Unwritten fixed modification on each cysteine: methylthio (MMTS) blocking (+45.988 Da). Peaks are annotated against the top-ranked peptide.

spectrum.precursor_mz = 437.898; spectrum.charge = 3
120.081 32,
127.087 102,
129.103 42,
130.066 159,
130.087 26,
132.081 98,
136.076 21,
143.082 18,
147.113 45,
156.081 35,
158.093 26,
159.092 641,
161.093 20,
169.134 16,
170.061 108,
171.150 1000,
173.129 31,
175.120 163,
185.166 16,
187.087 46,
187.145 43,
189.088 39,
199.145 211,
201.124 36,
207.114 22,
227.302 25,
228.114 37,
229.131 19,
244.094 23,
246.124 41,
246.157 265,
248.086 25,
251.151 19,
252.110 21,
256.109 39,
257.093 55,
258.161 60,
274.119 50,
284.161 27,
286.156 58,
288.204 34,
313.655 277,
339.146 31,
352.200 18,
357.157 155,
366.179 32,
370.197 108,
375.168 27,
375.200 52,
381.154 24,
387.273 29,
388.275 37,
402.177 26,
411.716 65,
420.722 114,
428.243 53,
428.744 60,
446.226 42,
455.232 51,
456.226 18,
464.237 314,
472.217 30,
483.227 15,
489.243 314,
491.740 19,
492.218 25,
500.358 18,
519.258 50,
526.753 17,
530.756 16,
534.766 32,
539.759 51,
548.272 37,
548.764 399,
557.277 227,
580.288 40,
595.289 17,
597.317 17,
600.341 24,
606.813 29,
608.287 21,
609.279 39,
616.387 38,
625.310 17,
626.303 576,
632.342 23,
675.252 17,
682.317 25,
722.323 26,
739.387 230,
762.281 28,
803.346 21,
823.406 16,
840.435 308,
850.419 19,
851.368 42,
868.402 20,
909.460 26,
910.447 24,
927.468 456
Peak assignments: 158.09: y1-NH3 | 159.09: immonium W | 161.09: internal-ST-CO | 171.15: a2 | 175.12: y1 | 189.09: internal-ST | 199.15: b2 | 229.13: y2-NH3 | 244.09: internal-NE | 246.12: internal-WS-CO | 246.16: y2 | 251.15: internal-LH | 252.11: internal-HN | 256.11: internal-WS-H2O | 258.16: internal-VW-CO | 274.12: internal-WS | 286.16: internal-VW | 313.66: y5 2+ | 352.20: internal-TLH | 357.16: internal-WST-H2O | 370.20: y6 2+ | 375.17: internal-WST | 375.20: y3 | 381.15: internal-HNE | 411.72: y7-H2O 2+ | 420.72: y7 2+ | 455.23: y8-H2O 2+ | 464.24: y8 2+ | 472.22: y4-NH3 | 489.24: y4 | 548.27: y9-H2O 2+ | 548.76: y9-NH3 2+ | 557.28: y9 2+ | 606.81: y10 2+ | 608.29: y5-H2O | 609.28: y5-NH3 | 626.30: y5 | 739.39: y6 | 823.41: y7-NH3 | 840.44: y7 | 909.46: y8-H2O | 910.45: y8-NH3 | 927.47: y8
Putative IDs:
* VVWSTLHNEAR (confidence 0.99)
Mods: none
Intensity explained: 76%
Cleavages seen: 10 of 10
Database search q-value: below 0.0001

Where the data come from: Sample source (organism): Arabidopsis thaliana. The sample: strain: Col-0; material: seedlings, 7-day-old; extract: streptavidin pull-down of biotinylated proteins, on-bead trypsin digest. enzyme=trypsin. MS2 spectra: HCD, acquired on Orbitrap Exploris 480.